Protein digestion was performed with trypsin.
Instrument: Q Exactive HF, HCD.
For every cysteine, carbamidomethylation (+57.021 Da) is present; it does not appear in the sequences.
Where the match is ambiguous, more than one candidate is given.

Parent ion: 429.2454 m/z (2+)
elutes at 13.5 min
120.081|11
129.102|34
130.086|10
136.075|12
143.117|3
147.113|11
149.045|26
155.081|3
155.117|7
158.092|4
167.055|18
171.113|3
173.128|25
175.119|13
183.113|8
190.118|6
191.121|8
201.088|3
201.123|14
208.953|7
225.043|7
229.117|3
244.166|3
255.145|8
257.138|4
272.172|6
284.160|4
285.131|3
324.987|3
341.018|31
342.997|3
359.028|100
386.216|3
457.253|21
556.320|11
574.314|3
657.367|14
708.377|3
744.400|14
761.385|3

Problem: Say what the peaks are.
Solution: y1 +R = 175.119, y2 +P = 272.172, y3 +N = 386.216, y4 +A = 457.253, y5 +V = 556.320, y6 +T = 657.367, y7 +S = 744.400, b2 +LS = 201.123, y1-NH3 = 158.092, y2-NH3 = 255.145, b2-H2O = 183.113, b3-H2O = 284.160, a2 = 173.128

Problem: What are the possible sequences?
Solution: LSTVANPR - 99%